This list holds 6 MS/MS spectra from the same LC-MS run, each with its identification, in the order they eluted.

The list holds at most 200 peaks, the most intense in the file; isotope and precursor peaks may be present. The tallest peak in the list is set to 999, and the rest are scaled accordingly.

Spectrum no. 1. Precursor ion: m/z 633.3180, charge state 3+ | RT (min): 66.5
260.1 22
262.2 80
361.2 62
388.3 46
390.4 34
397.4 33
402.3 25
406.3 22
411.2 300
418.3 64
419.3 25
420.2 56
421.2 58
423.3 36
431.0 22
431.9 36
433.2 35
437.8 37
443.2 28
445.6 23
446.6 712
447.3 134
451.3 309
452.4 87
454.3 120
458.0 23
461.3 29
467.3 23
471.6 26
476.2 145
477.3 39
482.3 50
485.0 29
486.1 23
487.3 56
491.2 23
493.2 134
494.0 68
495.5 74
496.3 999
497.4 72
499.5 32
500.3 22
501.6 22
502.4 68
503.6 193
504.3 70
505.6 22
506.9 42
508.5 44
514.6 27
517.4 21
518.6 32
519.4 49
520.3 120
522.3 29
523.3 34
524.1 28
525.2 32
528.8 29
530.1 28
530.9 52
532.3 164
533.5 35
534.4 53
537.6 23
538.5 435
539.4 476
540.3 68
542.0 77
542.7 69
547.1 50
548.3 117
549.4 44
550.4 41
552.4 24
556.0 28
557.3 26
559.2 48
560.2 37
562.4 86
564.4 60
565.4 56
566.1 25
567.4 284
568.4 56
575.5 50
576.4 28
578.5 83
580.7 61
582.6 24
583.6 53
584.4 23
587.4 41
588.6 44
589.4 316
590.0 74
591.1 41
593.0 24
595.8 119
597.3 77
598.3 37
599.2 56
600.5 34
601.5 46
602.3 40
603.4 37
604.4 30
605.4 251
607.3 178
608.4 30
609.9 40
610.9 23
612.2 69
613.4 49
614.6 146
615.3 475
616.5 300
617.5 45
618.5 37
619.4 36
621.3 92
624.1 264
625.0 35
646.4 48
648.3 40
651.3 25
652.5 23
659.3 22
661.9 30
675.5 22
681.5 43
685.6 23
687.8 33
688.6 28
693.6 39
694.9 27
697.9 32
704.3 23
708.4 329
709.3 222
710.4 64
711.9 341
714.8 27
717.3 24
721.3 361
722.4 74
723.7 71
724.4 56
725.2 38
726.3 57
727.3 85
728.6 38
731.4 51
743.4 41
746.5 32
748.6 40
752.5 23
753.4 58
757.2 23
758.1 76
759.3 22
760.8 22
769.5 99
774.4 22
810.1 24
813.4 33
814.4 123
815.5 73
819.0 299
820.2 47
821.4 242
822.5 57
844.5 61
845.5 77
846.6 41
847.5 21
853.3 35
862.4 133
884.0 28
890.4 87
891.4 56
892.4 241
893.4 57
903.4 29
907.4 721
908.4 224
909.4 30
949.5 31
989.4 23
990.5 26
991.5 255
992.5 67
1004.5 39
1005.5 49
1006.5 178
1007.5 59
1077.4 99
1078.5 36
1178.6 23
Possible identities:
* (tmtpro)-SSDGGIAVWNMDVSR [firm]
Molecular formula: C74[13C]7H129N21[15N]2O27S
Precursor error: -0.1 ppm
Bond coverage: 11 of 14
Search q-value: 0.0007
Fragment ions: 262.2 (y(2)); 476.2 (y(4)); 607.3 (y(5)); 721.3 (y(6)); 907.4 (y(7)); 454.3 (y(7)++); 1006.5 (y(8)); 503.6 (y(8)++); 1077.4 (y(9)); 539.4 (y(9)++); 595.8 (y(10)++); 651.3 (b(4)); 708.4 (b(5)); 821.4 (b(6)); 892.4 (b(7)); 446.6 (b(7)++); 991.5 (b(8)); 496.3 (b(8)++); 589.4 (b(9)++); 711.9 (b(11)++); 769.5 (b(12)++); 819.0 (b(13)++); 862.4 (b(14)++); 890.4 (y(7)-NH3); 615.3 (y(11)-H2O++); 451.3 (a(2)); 477.3 (y(4) isotope); 608.4 (y(5) isotope); 722.4 (y(6) isotope); 822.5 (b(6) isotope); 891.4 (y(7)-NH3 isotope); 893.4 (b(7) isotope); 908.4 (y(7) isotope); 992.5 (b(8) isotope); 1007.5 (y(8) isotope); 1078.5 (y(9) isotope)

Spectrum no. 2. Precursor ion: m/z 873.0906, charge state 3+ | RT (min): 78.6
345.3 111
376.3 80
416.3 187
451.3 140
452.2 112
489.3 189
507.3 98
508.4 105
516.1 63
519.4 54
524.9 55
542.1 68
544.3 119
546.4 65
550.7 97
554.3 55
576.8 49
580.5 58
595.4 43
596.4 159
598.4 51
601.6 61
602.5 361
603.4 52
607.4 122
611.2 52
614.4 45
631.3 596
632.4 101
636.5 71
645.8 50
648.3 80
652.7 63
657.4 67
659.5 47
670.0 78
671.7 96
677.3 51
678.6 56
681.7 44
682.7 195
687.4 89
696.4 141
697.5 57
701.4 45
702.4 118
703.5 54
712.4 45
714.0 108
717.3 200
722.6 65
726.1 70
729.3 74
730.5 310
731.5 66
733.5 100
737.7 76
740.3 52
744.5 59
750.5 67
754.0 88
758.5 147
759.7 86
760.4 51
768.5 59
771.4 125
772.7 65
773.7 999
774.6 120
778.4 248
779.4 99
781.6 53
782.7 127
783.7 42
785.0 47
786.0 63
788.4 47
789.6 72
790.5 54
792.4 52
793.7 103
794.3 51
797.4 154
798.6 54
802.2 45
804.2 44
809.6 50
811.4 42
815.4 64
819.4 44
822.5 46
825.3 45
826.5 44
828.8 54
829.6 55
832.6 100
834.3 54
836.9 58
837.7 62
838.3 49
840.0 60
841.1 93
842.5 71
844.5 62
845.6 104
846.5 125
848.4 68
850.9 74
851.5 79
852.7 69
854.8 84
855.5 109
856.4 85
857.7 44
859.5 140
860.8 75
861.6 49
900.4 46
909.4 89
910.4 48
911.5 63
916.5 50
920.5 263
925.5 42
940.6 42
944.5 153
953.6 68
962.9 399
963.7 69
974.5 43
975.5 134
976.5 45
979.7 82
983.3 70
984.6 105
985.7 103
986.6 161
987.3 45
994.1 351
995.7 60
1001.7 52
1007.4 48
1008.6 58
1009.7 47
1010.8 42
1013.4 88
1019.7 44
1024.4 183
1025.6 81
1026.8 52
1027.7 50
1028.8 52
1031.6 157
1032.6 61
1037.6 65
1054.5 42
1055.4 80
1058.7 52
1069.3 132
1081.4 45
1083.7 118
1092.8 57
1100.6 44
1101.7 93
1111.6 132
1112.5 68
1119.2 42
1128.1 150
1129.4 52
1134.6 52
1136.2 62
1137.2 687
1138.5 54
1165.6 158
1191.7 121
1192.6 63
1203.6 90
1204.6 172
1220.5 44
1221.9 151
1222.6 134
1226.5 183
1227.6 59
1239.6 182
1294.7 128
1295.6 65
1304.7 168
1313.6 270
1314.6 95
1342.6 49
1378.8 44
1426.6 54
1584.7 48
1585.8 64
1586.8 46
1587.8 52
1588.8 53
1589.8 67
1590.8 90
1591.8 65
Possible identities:
* (tmtpro)-AILQEN(deam)GC(cam)LSDSDMFSQAGLR [good]
Molecular formula: C103[13C]7H178N28[15N]2O39S2
Precursor error: +0.6 ppm
Bond coverage: 19 of 20
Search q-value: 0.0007
Fragment ions: 345.3 (y(3)); 416.3 (y(4)); 544.3 (y(5)); 631.3 (y(6)); 778.4 (y(7)); 909.4 (y(8)); 1024.4 (y(9)); 1111.6 (y(10)); 1226.5 (y(11)); 1313.6 (y(12)); 1426.6 (y(13)); 714.0 (y(13)++); 944.5 (y(17)++); 376.3 (b(1)); 489.3 (b(2)); 602.5 (b(3)); 730.5 (b(4)); 859.5 (b(5)); 974.5 (b(6)); 1031.6 (b(7)); 1191.7 (b(8)); 1304.7 (b(9)); 696.4 (b(10)++); 754.0 (b(11)++); 797.4 (b(12)++); 920.5 (b(14)++); 994.1 (b(15)++); 1101.7 (b(17)++); 1137.2 (b(18)++); 1165.6 (b(19)++); 687.4 (b(10)-H2O++); 1128.1 (b(18)-H2O++); 603.4 (b(3) isotope); 632.4 (y(6) isotope); 731.5 (b(4) isotope); 779.4 (y(7) isotope); 910.4 (y(8) isotope); 1025.6 (y(9) isotope); 1032.6 (b(7) isotope); 1192.6 (b(8) isotope); 1227.6 (y(11) isotope); 1314.6 (y(12) isotope)

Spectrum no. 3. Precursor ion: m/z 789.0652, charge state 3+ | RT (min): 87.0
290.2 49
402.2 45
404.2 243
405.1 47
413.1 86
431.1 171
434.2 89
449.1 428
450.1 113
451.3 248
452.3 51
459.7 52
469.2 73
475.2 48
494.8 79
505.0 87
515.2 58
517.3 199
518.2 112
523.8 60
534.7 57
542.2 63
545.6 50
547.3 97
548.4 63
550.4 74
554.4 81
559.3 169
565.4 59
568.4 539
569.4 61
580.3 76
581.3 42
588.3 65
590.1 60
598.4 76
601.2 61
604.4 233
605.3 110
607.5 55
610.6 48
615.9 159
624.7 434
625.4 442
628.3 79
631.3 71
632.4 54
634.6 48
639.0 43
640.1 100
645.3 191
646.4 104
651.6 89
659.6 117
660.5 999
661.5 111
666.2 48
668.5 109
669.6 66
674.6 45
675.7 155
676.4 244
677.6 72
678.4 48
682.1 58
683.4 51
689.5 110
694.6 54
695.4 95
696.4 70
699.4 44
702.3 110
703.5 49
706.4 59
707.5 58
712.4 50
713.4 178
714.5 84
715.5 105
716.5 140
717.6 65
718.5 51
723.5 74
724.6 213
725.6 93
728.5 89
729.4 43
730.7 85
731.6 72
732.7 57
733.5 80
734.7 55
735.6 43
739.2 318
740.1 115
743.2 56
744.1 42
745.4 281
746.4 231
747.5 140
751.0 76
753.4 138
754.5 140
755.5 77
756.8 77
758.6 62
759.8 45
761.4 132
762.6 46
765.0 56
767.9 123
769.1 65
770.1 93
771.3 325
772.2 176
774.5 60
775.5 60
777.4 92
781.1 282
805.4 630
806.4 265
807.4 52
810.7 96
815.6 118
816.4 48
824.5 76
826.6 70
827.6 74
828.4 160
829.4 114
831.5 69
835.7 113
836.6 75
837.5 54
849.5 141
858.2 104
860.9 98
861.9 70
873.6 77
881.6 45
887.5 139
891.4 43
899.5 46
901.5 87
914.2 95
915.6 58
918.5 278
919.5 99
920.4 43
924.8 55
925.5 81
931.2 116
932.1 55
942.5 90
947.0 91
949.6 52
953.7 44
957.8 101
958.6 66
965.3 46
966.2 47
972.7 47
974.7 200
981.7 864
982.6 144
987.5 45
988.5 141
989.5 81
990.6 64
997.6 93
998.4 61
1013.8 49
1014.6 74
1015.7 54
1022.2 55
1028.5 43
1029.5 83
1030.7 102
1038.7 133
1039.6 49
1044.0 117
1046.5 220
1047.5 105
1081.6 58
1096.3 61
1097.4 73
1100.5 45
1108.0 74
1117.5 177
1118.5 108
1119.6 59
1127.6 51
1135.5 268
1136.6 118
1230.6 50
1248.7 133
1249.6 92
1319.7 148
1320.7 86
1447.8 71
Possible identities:
* (tmtpro)-EIGPN(deam)DGFLAQLC(cam)QLNDR [good]
Molecular formula: C95[13C]7H162N26[15N]2O34S
Precursor error: +1.4 ppm
Bond coverage: 13 of 17
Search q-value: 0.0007
Fragment ions: 290.2 (y(2)); 404.2 (y(3)); 517.3 (y(4)); 645.3 (y(5)); 805.4 (y(6)); 918.5 (y(7)); 1046.5 (y(8)); 559.3 (y(9)++); 689.5 (y(11)++); 434.2 (b(1)); 547.3 (b(2)); 604.4 (b(3)); 988.5 (b(7)); 1135.5 (b(8)); 568.4 (b(8)++); 1248.7 (b(9)); 624.7 (b(9)++); 1319.7 (b(10)); 660.5 (b(10)++); 1447.8 (b(11)); 724.6 (b(11)++); 781.1 (b(12)++); 860.9 (b(13)++); 981.7 (b(15)++); 1038.7 (b(16)++); 1028.5 (y(8)-H2O); 683.4 (b(4)-H2O); 615.9 (y(10)++ or b(9)-H2O++); 1029.5 (y(8)-NH3 or b(16)-H2O++); 1117.5 (y(9) or b(8)-H2O); 405.1 (y(3) isotope); 605.3 (b(3) isotope); 646.4 (y(5) isotope); 806.4 (y(6) isotope); 919.5 (y(7) isotope); 989.5 (b(7) isotope); 1047.5 (y(8) isotope); 1136.6 (b(8) isotope); 1249.6 (b(9) isotope); 1320.7 (b(10) isotope)

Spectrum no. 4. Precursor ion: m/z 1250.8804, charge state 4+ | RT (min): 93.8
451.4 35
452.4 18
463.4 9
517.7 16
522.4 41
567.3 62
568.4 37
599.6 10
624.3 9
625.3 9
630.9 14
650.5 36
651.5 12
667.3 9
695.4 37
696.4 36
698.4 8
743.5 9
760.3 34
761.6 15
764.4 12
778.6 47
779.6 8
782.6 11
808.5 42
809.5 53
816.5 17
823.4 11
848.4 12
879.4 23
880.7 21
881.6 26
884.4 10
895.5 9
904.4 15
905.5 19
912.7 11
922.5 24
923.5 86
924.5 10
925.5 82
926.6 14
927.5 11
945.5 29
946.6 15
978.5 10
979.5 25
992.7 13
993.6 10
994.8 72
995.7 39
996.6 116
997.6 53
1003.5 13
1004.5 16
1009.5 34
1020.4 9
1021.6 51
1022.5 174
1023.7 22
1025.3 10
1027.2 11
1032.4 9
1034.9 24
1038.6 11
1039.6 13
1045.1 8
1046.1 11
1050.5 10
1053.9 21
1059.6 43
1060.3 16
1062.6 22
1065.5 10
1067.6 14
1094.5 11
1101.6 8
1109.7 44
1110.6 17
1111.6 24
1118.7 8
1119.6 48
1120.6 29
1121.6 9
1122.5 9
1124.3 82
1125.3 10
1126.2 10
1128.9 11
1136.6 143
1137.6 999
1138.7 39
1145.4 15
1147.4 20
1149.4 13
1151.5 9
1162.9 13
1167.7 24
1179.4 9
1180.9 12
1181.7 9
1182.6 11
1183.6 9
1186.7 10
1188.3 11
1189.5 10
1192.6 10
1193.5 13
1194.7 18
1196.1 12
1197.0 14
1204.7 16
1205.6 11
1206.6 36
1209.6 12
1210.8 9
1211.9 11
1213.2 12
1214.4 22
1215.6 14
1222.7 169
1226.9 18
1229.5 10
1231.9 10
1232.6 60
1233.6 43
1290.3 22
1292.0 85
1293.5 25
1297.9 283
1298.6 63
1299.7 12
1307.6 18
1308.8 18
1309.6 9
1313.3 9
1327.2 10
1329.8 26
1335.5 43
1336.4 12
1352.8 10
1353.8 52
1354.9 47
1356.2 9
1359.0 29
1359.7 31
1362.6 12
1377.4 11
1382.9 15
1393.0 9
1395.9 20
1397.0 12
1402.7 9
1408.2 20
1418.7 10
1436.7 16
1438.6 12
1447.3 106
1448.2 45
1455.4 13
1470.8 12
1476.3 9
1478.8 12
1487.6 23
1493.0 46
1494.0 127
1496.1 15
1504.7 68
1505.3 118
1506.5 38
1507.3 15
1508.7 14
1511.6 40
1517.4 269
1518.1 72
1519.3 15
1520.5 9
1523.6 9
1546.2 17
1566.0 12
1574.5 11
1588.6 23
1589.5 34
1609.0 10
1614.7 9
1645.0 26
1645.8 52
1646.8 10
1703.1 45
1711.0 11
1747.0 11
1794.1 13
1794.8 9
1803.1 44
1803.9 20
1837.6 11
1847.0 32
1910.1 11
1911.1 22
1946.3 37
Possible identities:
* (tmtpro)-K(tmtpro)APEPEEEIEEVEESEDEGEDPALDSLSQAIAFQQAK(tmtpro) isolated at M+1 [firm]
Molecular formula: C197[13C]21H343N45[15N]6O81
Bond coverage: 14 of 36
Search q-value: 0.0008
Fragment ions: 451.4 (y(1)); 522.4 (y(2)); 650.5 (y(3)); 778.6 (y(4)); 925.5 (y(5)); 996.6 (y(6)); 1395.9 (y(10)); 808.5 (b(2)); 695.4 (b(7)++); 945.5 (b(11)++); 1124.3 (b(14)++); 1167.7 (b(15)++); 1447.3 (b(20)++); 1504.7 (b(21)++); 1803.1 (b(27)++); 651.5 (y(3) isotope); 779.6 (y(4) isotope); 926.6 (y(5) isotope); 997.6 (y(6) isotope); 1397.0 (y(10) isotope)

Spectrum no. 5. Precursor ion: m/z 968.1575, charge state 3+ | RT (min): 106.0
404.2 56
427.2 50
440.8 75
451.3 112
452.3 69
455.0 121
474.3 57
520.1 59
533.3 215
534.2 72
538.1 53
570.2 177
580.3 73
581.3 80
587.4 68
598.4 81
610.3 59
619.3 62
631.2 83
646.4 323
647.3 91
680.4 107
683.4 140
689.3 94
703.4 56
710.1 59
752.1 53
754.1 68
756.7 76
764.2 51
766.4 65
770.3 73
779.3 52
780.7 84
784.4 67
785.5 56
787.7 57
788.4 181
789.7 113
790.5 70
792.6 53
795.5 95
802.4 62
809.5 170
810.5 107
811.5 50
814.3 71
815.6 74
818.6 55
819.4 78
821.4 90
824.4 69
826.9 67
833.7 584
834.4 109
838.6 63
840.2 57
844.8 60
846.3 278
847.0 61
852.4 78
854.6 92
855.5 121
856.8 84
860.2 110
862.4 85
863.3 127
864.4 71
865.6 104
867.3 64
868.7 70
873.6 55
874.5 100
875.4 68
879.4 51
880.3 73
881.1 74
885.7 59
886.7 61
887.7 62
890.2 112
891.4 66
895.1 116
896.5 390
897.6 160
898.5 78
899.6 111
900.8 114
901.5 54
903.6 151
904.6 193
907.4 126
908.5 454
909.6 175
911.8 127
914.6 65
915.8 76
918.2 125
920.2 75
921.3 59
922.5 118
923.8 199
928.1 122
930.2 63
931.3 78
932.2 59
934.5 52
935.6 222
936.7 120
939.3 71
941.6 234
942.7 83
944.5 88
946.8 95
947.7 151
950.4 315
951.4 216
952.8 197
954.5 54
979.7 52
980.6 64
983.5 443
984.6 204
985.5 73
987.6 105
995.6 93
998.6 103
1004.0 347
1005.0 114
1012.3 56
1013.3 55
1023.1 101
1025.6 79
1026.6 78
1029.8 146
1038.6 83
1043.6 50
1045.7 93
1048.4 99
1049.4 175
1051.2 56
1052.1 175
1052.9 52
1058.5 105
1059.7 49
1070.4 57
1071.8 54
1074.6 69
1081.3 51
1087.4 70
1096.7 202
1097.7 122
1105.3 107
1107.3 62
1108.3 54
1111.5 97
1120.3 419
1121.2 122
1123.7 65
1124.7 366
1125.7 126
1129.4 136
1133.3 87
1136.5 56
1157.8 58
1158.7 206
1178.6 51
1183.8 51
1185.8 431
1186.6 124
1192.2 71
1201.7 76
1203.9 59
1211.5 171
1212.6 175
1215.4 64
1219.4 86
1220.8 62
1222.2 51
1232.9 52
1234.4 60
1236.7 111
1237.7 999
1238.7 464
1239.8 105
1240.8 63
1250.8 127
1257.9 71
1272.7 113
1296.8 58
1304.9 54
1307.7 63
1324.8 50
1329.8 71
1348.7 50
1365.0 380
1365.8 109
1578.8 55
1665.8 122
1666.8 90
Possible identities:
* (tmtpro)-FEVN(deam)ISELPDEIDISSYIEQTR [good]
Molecular formula: C122[13C]7H201N27[15N]2O46
Precursor error: +1.7 ppm
Bond coverage: 16 of 21
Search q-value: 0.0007
Fragment ions: 404.2 (y(3)); 533.3 (y(4)); 646.4 (y(5)); 809.5 (y(6)); 896.5 (y(7)); 983.5 (y(8)); 1211.5 (y(10)); 1324.8 (y(11)); 1665.8 (y(14)); 833.7 (y(14)++); 890.2 (y(15)++); 954.5 (y(16)++); 581.3 (b(2)); 680.4 (b(3)); 795.5 (b(4)); 908.5 (b(5)); 995.6 (b(6)); 1124.7 (b(7)); 1237.7 (b(8)); 1578.8 (b(11)); 1004.0 (b(15)++); 1129.4 (b(17)++); 1185.8 (b(18)++); 1365.0 (b(21)++); 895.1 (b(13)-H2O++); 1120.3 (b(17)-H2O++); 1096.7 (y(9) or a(7)); 534.2 (y(4) isotope); 647.3 (y(5) isotope); 810.5 (y(6) isotope); 897.6 (y(7) isotope); 909.6 (b(5) isotope); 984.6 (y(8) isotope); 1125.7 (b(7) isotope); 1238.7 (b(8) isotope); 1666.8 (y(14) isotope)

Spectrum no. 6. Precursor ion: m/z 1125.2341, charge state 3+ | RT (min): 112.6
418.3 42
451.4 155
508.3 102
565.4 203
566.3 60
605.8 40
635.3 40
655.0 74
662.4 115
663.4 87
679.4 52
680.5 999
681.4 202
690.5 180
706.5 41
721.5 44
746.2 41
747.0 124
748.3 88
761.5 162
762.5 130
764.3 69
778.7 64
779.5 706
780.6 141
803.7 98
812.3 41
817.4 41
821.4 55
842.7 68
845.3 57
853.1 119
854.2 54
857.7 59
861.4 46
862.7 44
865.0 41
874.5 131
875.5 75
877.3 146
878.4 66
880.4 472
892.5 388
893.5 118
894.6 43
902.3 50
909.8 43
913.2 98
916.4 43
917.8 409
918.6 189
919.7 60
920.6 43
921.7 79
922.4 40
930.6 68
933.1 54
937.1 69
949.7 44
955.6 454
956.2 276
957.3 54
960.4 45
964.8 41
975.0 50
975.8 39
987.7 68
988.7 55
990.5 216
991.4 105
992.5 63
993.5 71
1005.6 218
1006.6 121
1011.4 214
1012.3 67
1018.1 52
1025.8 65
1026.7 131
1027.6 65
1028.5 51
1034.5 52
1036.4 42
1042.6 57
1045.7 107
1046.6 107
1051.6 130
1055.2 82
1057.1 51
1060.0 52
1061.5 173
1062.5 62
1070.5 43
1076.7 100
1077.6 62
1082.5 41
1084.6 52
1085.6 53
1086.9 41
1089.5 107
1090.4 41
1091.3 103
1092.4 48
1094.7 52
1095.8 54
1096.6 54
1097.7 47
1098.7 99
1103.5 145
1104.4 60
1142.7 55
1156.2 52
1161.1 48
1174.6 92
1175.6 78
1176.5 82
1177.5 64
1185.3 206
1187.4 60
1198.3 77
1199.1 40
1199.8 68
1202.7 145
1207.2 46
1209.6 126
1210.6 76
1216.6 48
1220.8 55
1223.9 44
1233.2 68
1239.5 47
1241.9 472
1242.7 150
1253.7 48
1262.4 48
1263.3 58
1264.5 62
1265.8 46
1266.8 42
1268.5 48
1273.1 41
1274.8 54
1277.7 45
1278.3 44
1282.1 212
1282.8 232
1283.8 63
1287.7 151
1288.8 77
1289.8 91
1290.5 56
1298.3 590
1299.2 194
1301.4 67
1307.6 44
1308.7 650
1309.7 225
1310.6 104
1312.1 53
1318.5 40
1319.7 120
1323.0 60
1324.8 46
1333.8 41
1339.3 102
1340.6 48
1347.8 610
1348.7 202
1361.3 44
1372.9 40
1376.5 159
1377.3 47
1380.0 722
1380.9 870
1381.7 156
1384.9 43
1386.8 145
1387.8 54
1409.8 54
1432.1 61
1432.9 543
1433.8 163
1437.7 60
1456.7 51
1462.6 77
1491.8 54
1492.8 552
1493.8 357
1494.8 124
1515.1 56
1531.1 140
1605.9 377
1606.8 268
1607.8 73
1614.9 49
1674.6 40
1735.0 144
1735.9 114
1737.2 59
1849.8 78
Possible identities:
* (tmtpro)-IC(cam)QDC(cam)DLVALLEDDSGMELLVN(deam)NK(tmtpro) [good]
* (tmtpro)-IC(cam)QDC(cam)DLVALLEDDSGMELLVNN(deam)K(tmtpro) [speculative]
These differ only in where the modification sits.
Molecular formula: C130[13C]14H239N31[15N]4O50S3
Precursor error: +1.7 ppm
Bond coverage: 19 of 23
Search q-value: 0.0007
Fragment ions (top candidate): 451.4 (y(1)); 565.4 (y(2)); 680.5 (y(3)); 779.5 (y(4)); 892.5 (y(5)); 1005.6 (y(6)); 1265.8 (y(8)); 1409.8 (y(10)); 418.3 (b(1)); 706.5 (b(3)); 821.4 (b(4)); 1209.6 (b(7)); 1308.7 (b(8)); 690.5 (b(9)++); 1492.8 (b(10)); 1605.9 (b(11)); 1735.0 (b(12)); 1849.8 (b(13)); 1026.7 (b(15)++); 1055.2 (b(16)++); 1185.3 (b(18)++); 1241.9 (b(19)++); 1298.3 (b(20)++); 1347.8 (b(21)++); 761.5 (y(4)-H2O); 566.3 (y(2) isotope); 681.4 (y(3) isotope); 780.6 (y(4) isotope); 893.5 (y(5) isotope); 1006.6 (y(6) isotope); 1210.6 (b(7) isotope); 1266.8 (y(8) isotope); 1309.7 (b(8) isotope); 1493.8 (b(10) isotope); 1606.8 (b(11) isotope); 1735.9 (b(12) isotope)

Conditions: The sample was obtained from Homo sapiens. Experimental condition: material: retina (macular punch inferior to fovea); mixed in multiplex: post-mortem interval 12 h and 18 h, 7 donors; fraction: high pH fraction 23% acetonitrile. The peptides result from digestion with trypsin. The spectra come from Orbitrap Eclipse, and fragmentation was by CID. Fragment m/z values are accurate only to about 0.5.